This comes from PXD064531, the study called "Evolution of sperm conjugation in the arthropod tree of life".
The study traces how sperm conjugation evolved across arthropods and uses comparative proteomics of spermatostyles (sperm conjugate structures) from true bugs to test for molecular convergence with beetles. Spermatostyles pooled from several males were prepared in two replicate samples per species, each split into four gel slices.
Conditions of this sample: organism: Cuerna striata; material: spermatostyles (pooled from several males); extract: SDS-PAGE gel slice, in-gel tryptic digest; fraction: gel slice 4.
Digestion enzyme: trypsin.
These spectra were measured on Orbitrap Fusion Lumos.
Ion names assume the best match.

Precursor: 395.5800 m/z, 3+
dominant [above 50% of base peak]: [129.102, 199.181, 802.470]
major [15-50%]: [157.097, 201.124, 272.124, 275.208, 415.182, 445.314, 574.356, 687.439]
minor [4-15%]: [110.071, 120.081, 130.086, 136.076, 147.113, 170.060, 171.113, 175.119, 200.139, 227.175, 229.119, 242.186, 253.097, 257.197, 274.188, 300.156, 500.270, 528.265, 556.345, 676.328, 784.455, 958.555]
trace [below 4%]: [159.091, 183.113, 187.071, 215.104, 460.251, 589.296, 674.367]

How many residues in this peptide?
11 residues in total.

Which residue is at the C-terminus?
The residue is lysine (K).

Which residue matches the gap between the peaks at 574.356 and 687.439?
Spacing 113.083 -> leucine or isoleucine (L/I), residue mass 113.084.

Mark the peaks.
147.11 → y1
275.21 → y2
445.31 → y4
574.36 → y5
687.44 → y6
802.47 → y7
958.56 → y9
227.18 → b2
129.10 → y1-H2O
130.09 → y1-NH3
257.20 → y2-H2O
556.35 → y5-H2O
784.46 → y7-H2O
199.18 → a2
157.10 → GV internal
171.11 → IG internal
187.07 → EG internal
201.12 → DL-CO internal
215.10 → VD internal
229.12 → DL internal
242.19 → LK internal
272.12 → GVD internal
300.16 → LEG internal
415.18 → DLEG internal

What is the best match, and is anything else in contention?
LIGVDLEGLKK
Chance of being right: 0.99

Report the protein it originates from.
RIB43A-like with coiled-coils protein 2 (g.22082, A0A1B6EV17, Cuerna arida), residues 34 to 44.